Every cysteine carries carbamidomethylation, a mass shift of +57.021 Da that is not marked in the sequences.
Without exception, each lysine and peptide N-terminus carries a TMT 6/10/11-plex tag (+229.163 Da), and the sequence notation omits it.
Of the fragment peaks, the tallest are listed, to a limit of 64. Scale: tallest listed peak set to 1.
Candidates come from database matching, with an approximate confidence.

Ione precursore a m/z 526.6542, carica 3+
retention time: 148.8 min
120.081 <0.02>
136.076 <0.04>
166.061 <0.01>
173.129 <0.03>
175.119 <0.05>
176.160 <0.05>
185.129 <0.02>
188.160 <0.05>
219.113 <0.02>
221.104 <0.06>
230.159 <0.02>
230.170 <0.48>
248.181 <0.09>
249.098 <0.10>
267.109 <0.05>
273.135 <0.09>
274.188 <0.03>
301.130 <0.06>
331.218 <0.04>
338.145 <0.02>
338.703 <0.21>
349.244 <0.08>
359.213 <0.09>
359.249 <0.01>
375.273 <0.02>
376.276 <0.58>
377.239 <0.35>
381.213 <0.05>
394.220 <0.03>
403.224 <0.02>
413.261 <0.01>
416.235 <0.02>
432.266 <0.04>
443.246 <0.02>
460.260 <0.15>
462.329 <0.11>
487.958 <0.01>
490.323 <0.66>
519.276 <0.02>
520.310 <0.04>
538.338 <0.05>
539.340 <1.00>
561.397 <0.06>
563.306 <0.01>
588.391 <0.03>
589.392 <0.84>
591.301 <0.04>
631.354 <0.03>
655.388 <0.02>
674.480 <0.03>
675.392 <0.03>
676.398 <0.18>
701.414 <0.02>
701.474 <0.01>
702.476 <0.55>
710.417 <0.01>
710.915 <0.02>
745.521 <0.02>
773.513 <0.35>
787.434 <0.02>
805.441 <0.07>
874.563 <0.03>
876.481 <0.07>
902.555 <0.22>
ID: FIVLAEHYK
Posterior probability: 99%
Alternatives: none in contention
Modifications: only the fixed ones; Calculated mass: 1576.9383 Da; Intensity explained: 85%; Bond coverage: 8 of 8; Measured neutral mass: 1576.941 Da; Cleavage: one end was not made by the enzyme
Labelled peaks:
120.081 <0.02> imm(F)
136.076 <0.04> imm(Y)
166.061 <0.01> unassigned
173.129 <0.03> unassigned
175.119 <0.05> unassigned
176.160 <0.05> unassigned
185.129 <0.02> int LA
188.160 <0.05> unassigned
219.113 <0.02> unassigned
221.104 <0.06> unassigned
230.159 <0.02> unassigned
230.170 <0.48> cleaved tag
248.181 <0.09> unassigned
249.098 <0.10> int EH-H2O
267.109 <0.05> int EH
273.135 <0.09> int HY-CO
274.188 <0.03> unassigned
301.130 <0.06> int HY
331.218 <0.04> unassigned
338.145 <0.02> int AEH
338.703 <0.21> y_3++
349.244 <0.08> a_1
359.213 <0.09> unassigned
359.249 <0.01> y_1-NH3
375.273 <0.02> unassigned
376.276 <0.58> y_1
377.239 <0.35> b_1
381.213 <0.05> unassigned
394.220 <0.03> y_4-H2O++
403.224 <0.02> y_4++
413.261 <0.01> unassigned
416.235 <0.02> unassigned
432.266 <0.04> unassigned
443.246 <0.02> unassigned
460.260 <0.15> unassigned
462.329 <0.11> a_2
487.958 <0.01> unassigned
490.323 <0.66> b_2
519.276 <0.02> unassigned
520.310 <0.04> b_7++
538.338 <0.05> unassigned
539.340 <1.00> y_2
561.397 <0.06> a_3
563.306 <0.01> unassigned
588.391 <0.03> unassigned
589.392 <0.84> b_3
591.301 <0.04> unassigned
631.354 <0.03> unassigned
655.388 <0.02> unassigned
674.480 <0.03> a_4
675.392 <0.03> unassigned
676.398 <0.18> y_3
701.414 <0.02> unassigned
701.474 <0.01> unassigned
702.476 <0.55> b_4
710.417 <0.01> unassigned
710.915 <0.02> unassigned
745.521 <0.02> a_5
773.513 <0.35> b_5
787.434 <0.02> y_4-H2O
805.441 <0.07> y_4
874.563 <0.03> a_6
876.481 <0.07> y_5
902.555 <0.22> b_6

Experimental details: The sample derives from Homo sapiens. Sample conditions: material: lung tissue; clinical group: never-smoker lung adenocarcinoma without EGFR or ALK alteration; extract: tryptic peptides, high-pH reversed-phase fraction, global proteome; fraction: 24. Proteolysis: trypsin. Fragmentation: HCD; instrument: Q Exactive.